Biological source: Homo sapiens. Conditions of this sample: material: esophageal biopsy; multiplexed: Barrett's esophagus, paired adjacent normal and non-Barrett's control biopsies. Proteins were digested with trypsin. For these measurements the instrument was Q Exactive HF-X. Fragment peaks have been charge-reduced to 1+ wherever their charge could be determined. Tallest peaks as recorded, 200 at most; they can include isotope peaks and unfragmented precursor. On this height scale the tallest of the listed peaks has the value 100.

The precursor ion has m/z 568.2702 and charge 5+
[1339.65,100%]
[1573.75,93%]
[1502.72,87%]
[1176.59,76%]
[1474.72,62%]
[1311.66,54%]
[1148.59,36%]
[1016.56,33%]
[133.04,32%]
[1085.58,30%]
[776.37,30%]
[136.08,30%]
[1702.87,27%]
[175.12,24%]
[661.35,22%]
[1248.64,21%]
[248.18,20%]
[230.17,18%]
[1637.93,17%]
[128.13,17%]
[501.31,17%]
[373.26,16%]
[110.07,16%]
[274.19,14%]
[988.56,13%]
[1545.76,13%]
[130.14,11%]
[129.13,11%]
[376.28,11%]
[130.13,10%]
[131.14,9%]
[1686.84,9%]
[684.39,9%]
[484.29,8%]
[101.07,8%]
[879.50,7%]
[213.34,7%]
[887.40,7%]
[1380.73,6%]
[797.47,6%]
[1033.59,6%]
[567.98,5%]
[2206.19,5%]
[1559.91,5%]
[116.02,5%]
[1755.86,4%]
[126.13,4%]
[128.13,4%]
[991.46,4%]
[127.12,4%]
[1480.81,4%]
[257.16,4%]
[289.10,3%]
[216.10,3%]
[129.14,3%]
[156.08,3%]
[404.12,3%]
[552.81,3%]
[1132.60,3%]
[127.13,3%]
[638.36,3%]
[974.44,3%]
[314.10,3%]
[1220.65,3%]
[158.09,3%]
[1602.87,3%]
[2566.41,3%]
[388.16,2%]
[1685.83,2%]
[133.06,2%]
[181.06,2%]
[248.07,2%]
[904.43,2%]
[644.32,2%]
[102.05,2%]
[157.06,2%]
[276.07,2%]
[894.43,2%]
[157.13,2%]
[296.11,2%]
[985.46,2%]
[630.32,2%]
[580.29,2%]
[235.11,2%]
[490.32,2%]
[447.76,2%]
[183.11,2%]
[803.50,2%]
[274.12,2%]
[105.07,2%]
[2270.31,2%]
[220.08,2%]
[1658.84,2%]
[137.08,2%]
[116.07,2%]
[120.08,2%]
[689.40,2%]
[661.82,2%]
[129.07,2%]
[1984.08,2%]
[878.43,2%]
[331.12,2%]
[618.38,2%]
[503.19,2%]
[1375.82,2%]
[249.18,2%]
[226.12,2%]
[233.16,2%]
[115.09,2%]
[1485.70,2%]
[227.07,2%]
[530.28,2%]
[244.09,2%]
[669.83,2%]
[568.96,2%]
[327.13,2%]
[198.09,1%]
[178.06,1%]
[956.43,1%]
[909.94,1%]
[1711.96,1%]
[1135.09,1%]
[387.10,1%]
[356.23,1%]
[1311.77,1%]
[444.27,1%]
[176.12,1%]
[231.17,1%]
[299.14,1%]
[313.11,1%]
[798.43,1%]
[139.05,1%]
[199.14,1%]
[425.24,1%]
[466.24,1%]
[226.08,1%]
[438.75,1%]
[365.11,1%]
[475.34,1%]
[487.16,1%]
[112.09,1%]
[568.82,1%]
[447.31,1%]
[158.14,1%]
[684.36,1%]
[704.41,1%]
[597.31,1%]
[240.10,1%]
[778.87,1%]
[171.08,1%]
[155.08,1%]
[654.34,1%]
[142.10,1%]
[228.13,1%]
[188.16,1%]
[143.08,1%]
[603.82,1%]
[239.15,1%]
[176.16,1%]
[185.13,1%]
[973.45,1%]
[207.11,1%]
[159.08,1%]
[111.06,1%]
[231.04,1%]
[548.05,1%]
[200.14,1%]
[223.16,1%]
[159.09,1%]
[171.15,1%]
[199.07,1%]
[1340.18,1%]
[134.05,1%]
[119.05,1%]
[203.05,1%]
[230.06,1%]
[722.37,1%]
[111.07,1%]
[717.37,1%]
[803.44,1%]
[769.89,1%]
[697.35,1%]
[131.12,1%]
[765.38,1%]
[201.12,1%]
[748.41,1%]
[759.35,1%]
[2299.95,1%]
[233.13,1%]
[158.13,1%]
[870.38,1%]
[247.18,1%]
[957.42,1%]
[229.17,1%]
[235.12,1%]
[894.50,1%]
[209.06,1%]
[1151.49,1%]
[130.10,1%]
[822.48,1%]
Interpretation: (+229.16)-HRDLAGHC(+57.02)YYALC(+57.02)SQDC(+57.02)QVVR
Confidence: high
Modifications: a TMT 6/10/11-plex tag on the N-terminus, carbamidomethylation on C8, carbamidomethylation on C13 and carbamidomethylation on C17
Precursor mass error: -0.4 ppm
Bonds covered: 17 of 20
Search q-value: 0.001
Measured neutral mass: 2836.315 Da
Order not shown by the fragments: H1-D3, L4-A5
Explained peaks: 1339.65 (b9) | 1573.75 (b11) | 1502.72 (b10) | 1176.59 (b8) | 1474.72 (a10) | 1311.66 (a9) | 1148.59 (a8) | 1016.56 (b7) | 133.04 (C(cam) immonium) | 776.37 (y6) | 136.08 (Y immonium) | 175.12 (y1) | 661.35 (y5) | 230.17 (whole tag) | 128.13 (tag reporter) | 501.31 (y4) | 373.26 (y3) | 110.07 (H immonium) | 274.19 (y2) | 988.56 (a7) | 1545.76 (a11) | 130.14 (tag reporter) | 129.13 (tag reporter) | 130.13 (tag reporter) | 131.14 (tag reporter) | 1686.84 (b12) | 484.29 (y4-NH3) | 101.07 (Q immonium) | 879.50 (b6) | 887.40 (y7-NH3) | 126.13 (tag reporter) | 128.13 (tag reporter) | 991.46 (y8) | 127.12 (tag reporter) | 257.16 (y2-NH3) | 289.10 (int C(+57.02)Q) | 216.10 (int SQ) | 129.14 (tag reporter) | 404.12 (int QDC(+57.02)) | 127.13 (tag reporter) | 638.36 (b3) | 974.44 (y8-NH3) | 158.09 (y1-NH3) | 388.16 (int C(+57.02)QV) | 248.07 (int C(+57.02)S) | 904.43 (y7) | 644.32 (y5-NH3) | 276.07 (int DC(+57.02)) | 157.13 (int LA-CO) | 580.29 (b8-NH3^2+) | 235.11 (int YA) | 274.12 (int LC(+57.02)) | 220.08 (int C(+57.02)S-CO) | 1658.84 (a12) | 137.08 (Y immonium iso1) | 661.82 (b9-NH3^2+) | 129.07 (int AG) | 331.12 (int SQD) | 503.19 (int DC(+57.02)QV) | 1485.70 (b10-NH3) | 244.09 (int QD) | 327.13 (int YY) | 198.09 (int SQ-H2O) | 356.23 (y3-NH3) | 176.12 (y1 iso1) | 231.17 (whole tag iso1) | 299.14 (int YY-CO) | 313.11 (int SQD-H2O) | 199.14 (int VV) | 487.16 (int C(+57.02)YY) | 112.09 (R-NH3 immonium) | 778.87 (b11-NH3^2+) | 228.13 (int QV) | 185.13 (int LA) | 973.45 (y8-H2O) | 207.11 (int YA-CO) | 200.14 (int QV-CO) | 171.15 (int VV-CO) | 134.05 (C(cam) immonium iso1) | 230.06 (int C(+57.02)S-H2O) | 111.07 (H immonium iso1) | 759.35 (y6-NH3) | 1151.49 (y9) | 822.48 (b5)